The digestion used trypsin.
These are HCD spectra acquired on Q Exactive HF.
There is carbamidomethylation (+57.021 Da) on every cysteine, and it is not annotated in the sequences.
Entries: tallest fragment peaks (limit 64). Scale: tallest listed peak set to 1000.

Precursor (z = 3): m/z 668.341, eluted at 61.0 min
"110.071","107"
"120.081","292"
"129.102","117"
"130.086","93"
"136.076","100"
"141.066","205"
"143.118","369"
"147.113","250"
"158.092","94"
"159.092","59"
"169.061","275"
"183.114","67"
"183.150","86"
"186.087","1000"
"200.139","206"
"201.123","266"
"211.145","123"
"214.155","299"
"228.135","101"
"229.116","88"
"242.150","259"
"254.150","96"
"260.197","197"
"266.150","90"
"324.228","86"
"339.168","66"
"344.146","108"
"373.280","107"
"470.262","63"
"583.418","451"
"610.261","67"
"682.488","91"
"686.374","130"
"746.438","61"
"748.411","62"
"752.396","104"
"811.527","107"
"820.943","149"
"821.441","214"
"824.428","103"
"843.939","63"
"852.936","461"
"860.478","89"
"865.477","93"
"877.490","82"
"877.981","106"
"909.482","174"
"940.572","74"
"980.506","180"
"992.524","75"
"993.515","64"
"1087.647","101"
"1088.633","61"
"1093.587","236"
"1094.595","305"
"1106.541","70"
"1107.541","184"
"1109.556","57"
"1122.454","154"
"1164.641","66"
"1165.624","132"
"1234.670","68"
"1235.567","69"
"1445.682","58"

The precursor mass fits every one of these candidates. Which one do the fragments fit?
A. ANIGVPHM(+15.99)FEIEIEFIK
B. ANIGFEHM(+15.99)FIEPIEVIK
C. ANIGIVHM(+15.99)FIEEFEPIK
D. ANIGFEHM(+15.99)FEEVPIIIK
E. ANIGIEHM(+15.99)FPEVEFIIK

D fits best.

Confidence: fairly confident
Peak assignments:
110.071	H immonium
120.081	F immonium
129.102	y1-H2O
130.086	y1-NH3
147.113	y1
158.092	a2
169.061	b2-NH3
183.150	internal PI-CO
186.087	b2
200.139	internal NI-CO
211.145	internal PI
228.135	internal NI
260.197	y2
324.228	internal PII
339.168	b4-NH3
373.280	y3
583.418	y5
682.488	y6
686.374	y11 2+
811.527	y7
820.943	y14-CH4SO 2+
821.441	y14-CH4SO 2+ isotope
824.428	y13 2+
843.939	y14-H2O 2+
852.936	y14 2+
909.482	y15 2+
940.572	y8
1087.647	y9
1234.670	y10